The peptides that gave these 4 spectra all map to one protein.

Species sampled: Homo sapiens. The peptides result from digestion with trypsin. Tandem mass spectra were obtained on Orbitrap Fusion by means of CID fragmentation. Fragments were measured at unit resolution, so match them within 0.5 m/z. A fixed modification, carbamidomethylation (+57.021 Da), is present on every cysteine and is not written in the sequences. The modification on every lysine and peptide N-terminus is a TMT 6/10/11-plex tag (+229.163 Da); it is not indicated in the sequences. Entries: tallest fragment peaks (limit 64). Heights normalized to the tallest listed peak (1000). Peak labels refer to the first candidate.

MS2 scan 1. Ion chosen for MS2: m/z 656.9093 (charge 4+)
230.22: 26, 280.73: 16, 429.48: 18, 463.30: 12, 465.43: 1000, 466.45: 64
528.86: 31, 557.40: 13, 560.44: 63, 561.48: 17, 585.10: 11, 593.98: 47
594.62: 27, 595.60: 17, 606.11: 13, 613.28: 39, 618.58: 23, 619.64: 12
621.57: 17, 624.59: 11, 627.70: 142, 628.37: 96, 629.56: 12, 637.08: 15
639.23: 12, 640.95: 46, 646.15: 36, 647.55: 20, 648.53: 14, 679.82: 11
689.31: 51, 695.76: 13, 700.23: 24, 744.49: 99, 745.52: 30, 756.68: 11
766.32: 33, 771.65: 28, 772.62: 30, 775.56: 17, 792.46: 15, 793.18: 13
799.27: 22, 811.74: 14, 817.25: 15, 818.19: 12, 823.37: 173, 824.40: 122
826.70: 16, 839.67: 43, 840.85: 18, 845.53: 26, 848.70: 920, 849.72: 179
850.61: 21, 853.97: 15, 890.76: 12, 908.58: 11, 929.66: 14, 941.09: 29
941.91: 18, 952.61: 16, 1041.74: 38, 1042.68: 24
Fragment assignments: 465.43 = b4++, 848.70 = y12++, 627.70 = b11+++, 744.49 = y5+, 560.44 = y3+, 839.67 = y12-H2O++, 1041.74 = y8+, 766.32 = y15+++, 745.52 = y5+ isotope, 941.09 = b11++, 845.53 = y6+, 1042.68 = y8+ isotope, 700.23 = y9++, 647.55 = y4+, 561.48 = y3+ isotope
Leading candidate: VQKDPSIKPVTPSPSK, almost certain

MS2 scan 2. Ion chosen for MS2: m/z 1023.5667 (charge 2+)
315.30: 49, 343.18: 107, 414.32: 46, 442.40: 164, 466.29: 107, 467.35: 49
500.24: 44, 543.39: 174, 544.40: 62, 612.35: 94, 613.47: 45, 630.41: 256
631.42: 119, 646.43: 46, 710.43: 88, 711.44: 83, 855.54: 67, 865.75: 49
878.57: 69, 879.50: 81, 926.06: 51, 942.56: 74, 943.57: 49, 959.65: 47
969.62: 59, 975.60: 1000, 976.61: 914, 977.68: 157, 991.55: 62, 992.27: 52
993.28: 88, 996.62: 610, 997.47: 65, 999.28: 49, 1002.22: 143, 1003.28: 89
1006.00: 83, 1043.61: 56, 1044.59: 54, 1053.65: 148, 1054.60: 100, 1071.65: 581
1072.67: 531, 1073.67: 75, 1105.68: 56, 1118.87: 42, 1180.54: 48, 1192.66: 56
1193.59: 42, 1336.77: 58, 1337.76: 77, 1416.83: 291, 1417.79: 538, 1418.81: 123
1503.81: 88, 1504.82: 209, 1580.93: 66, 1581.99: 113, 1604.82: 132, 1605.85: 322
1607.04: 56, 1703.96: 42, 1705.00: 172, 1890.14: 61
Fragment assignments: 975.60 = y9+, 1071.65 = b8+, 1416.83 = y13+, 630.41 = b4+, 543.39 = b3+, 442.40 = b2+, 1053.65 = b8-H2O+, 1604.82 = y15+, 631.42 = b4+ isotope, 466.29 = y4+, 343.18 = b1+, 612.35 = b4-H2O+, 710.43 = y6+, 1503.81 = y14+, 942.56 = b7+, 878.57 = y8+, 855.54 = b6+, 1580.93 = b13+, 544.40 = b3+ isotope, 1336.77 = b11+, 1043.61 = a8+, 315.30 = a1+, 943.57 = b7+ isotope, 414.32 = a2+, 1703.96 = y16+
Leading candidate: LVTSPQSEPPAPFPPPR, almost certain

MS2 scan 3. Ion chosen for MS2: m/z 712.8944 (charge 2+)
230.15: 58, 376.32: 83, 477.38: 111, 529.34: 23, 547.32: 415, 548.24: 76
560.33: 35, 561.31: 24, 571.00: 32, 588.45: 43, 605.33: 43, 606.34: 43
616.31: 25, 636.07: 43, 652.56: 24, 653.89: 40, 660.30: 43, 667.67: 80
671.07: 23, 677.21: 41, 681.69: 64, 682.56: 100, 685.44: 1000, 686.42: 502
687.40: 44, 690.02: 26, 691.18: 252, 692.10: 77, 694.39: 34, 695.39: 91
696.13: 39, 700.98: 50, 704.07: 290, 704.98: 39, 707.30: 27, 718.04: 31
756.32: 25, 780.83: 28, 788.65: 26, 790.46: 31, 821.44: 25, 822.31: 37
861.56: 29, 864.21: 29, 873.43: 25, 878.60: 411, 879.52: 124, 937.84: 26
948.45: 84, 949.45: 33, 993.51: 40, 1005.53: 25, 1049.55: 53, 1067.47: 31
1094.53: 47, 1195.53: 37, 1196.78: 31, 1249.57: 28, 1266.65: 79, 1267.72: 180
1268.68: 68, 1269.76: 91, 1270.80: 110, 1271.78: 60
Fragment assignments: 547.32 = b3+, 878.60 = y5+, 704.07 = precursor-H2O++, 879.52 = y5+ isotope, 477.38 = y2+, 948.45 = b6+, 376.32 = y1+, 548.24 = b3+ isotope, 1049.55 = b7+, 1094.53 = y7+, 605.33 = y3+, 588.45 = y3-NH3+, 993.51 = y6+, 949.45 = b6+ isotope, 861.56 = y5-NH3+, 707.30 = b4+, 529.34 = b3-H2O+
Leading candidate: TTDCLQTK, almost certain

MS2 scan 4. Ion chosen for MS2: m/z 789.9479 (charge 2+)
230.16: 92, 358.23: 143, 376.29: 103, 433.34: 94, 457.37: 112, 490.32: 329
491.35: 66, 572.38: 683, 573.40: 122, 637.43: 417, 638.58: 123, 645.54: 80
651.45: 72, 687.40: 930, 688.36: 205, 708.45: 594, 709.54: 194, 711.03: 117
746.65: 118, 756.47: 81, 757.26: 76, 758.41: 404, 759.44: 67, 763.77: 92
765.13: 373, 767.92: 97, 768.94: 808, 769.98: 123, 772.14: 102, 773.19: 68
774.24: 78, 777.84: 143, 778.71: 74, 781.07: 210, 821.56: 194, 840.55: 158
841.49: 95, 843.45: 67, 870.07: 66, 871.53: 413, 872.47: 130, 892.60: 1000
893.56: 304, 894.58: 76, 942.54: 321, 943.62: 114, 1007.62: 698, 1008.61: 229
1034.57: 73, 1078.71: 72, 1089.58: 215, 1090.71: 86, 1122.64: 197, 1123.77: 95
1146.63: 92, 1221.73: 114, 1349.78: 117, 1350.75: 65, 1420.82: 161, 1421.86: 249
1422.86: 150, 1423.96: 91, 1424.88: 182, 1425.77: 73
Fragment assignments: 892.60 = y7+, 687.40 = b5+, 1007.62 = y8+, 572.38 = b4+, 708.45 = y5+, 637.43 = y4+, 871.53 = b7+, 758.41 = b6+, 490.32 = y3+, 942.54 = b8+, 893.56 = y7+ isotope, 1008.61 = y8+ isotope, 1089.58 = b9+, 781.07 = precursor-H2O++, 688.36 = b5+ isotope, 1122.64 = y9+, 709.54 = y5+ isotope, 821.56 = y6+, 358.23 = b2+, 872.47 = b7+ isotope, 638.58 = y4+ isotope, 573.40 = b4+ isotope, 943.62 = b8+ isotope, 1221.73 = y10+, 457.37 = b3+, 376.29 = y1+, 1123.77 = y9+ isotope, 433.34 = y2+, 1146.63 = b10+, 1090.71 = b9+ isotope, 843.45 = a7+, 759.44 = b6+ isotope, 491.35 = y3+ isotope
Leading candidate: GAVDDAIAFGGK, almost certain

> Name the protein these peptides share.
Inactive tyrosine-protein kinase PEAK1 (PEAK1, Q9H792).